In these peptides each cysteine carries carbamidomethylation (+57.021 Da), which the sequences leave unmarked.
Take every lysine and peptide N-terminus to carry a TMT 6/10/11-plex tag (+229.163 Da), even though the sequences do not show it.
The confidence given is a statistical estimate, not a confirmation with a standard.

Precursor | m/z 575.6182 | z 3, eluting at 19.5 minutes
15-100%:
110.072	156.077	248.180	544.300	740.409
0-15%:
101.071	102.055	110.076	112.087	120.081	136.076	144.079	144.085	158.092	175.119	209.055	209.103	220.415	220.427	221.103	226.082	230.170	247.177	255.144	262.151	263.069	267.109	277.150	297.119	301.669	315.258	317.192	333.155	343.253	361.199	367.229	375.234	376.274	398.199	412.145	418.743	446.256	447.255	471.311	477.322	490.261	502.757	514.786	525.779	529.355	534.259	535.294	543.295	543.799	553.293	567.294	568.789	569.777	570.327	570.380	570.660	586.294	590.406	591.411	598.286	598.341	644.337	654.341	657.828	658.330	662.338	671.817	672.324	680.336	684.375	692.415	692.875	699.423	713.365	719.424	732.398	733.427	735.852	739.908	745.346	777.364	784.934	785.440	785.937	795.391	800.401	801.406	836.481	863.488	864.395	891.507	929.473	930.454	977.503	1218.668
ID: HADTFEHAGFQVH
Est. probability: 0.99
Mass error: +3.4 ppm; Cleavages seen: 11 of 12; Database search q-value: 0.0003; Neutral mass: 1723.833 Da; Peptide ends: one end was not made by the enzyme
Ion assignments:
Imm-Q	101.07
Imm-E	102.06
Imm-H	110.07
Imm-F	120.08
y1	156.08
cleaved tag	230.17
y2	255.14
b3++	277.15
b1	367.23
y7++	398.20
b7++	534.26
b3	553.29
b8++	569.78
b9++	598.29
b4	654.34
y6	658.33
b10++	671.82
b10++ iso1	672.32
b11++	735.85
y7	795.39
b5	801.41
b6	930.45

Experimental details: organism=Oceanidesulfovibrio marinus. Conditions of this sample: run type: fraction series; strain: CS1; material: cells. Protease: trypsin. These are HCD spectra acquired on Q Exactive Plus.